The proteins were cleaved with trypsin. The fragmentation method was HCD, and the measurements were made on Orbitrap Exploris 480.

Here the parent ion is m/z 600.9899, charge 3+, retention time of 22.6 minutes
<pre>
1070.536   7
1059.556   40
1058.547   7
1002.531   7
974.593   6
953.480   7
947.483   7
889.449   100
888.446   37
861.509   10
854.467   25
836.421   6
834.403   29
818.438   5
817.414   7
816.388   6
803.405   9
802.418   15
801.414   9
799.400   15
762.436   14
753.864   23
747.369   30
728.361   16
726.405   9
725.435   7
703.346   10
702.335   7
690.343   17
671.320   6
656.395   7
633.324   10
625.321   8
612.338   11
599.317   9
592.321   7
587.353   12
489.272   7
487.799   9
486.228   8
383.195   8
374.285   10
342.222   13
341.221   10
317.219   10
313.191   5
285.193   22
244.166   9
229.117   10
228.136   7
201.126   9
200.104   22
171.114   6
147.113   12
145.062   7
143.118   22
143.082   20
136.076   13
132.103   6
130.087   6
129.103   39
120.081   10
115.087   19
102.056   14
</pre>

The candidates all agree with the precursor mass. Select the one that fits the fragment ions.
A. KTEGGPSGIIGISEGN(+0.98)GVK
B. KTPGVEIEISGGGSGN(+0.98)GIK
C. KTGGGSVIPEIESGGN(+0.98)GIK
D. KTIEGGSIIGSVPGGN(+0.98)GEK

The answer is KTPGVEIEISGGGSGN(+0.98)GIK, option B.

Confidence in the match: probable, 95%
Identified fragments: y(1) = 147.113 | y(3) = 317.219 | y(5) = 489.272 | y(7) = 633.324 | y(8) = 690.343 | y(9) = 747.369 | y(10) = 834.403 | y(11) = 947.483 | b(6) = 612.338 | b(8) = 854.467 | y(1)-H2O = 129.103 | y(1)-NH3 = 130.087 | y(10)-H2O = 816.388 | imm. E = 102.056